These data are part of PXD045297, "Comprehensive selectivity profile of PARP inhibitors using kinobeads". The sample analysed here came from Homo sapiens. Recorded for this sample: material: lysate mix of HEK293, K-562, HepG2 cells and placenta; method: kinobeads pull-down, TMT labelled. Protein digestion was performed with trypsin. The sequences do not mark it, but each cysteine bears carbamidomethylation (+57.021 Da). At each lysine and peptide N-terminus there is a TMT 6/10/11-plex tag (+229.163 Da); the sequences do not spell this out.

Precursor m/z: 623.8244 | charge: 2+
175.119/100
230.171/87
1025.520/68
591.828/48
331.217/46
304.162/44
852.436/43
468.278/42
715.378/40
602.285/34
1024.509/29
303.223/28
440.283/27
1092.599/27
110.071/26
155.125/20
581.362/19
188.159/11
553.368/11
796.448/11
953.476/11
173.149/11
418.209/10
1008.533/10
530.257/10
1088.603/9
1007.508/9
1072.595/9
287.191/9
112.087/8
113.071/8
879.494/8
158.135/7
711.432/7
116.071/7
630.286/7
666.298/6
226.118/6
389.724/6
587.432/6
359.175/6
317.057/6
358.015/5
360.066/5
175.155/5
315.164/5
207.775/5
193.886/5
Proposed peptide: THLGTGM(ox)ER
Confidence in the match: confident, 99%
Could also be: none found
Modified residues: oxidation on M7
Elemental formula: C48[13C]4H88N15[15N]O17S
Calculated monoisotopic mass: 1245.6339 Da
Precursor mass error: +0.3 ppm
Share of listed intensity explained: 62%
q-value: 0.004
Neutral mass: 1245.634 Da
Residues the ladder does not order: G4-G6
Peak identities: {"imm(H)": 110.071, "imm(R-NH3)": 112.087, "y1": 175.119, "cleaved tag": 230.171, "a1": 303.223, "y2": 304.162, "b1": 331.217, "b6-H2O++": 389.724, "a2": 440.283, "b2": 468.278, "a3": 553.368, "b3": 581.362, "prec-CH4SO++": 591.828, "y7-CH4SO": 715.378, "b6": 796.448, "y8-CH4SO": 852.436, "b7-CH4SO": 879.494, "b8-CH4SO": 1008.533}